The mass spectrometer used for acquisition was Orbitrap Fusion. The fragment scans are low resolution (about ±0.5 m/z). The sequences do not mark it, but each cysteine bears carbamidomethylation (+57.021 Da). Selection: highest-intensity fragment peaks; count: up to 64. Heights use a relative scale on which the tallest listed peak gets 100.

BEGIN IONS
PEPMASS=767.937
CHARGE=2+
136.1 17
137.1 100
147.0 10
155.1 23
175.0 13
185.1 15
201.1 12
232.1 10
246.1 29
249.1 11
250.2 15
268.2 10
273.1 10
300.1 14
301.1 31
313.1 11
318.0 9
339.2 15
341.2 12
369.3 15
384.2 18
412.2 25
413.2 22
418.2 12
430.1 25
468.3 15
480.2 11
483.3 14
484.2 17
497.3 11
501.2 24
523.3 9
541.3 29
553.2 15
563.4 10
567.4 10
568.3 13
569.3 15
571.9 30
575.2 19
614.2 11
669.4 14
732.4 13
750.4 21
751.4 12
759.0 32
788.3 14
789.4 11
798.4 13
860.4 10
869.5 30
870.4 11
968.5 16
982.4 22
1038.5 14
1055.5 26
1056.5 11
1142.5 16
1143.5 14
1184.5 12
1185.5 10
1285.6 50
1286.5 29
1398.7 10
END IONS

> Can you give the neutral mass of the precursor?
First m/z − 1.00728, then × 2: 1533.859 Da.

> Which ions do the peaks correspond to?
- 155.1: y1 +K[Label:13C(6)15N(2)]
- 268.2: y2 +I
- 369.3: y3 +T
- 497.3: y4 +Q
- 568.3: y5 +A
- 669.4: y6 +T
- 798.4: y7 +E
- 869.5: y8 +A
- 968.5: y9 +V
- 1055.5: y10 +S
- 1184.5: y11 +E
- 1285.6: y12 +T
- 1398.7: y13 +I
- 250.2: b2 +K[Label:13C(6)15N(2)]I
- 480.2: b4 +TE
- 567.4: b5 +S
- 1038.5: b10
- 137.1: y1-H2O
- 232.1: b2-H2O
- 759.0: p-H2O^2+
- 870.4: y8 M+1
- 1056.5: y10 M+1
- 1185.5: y11 M+1
- 1286.5: y12 M+1

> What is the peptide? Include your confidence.
K[Label:13C(6)15N(2)]ITESVAETAQTIK[Label:13C(6)15N(2)]
Certainty: almost certain, 99%
Close rivals: none

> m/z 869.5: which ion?
Ion: y8. m/z: 869.5. Corresponds to the last 8 residues (AETAQTIK), charge 1+.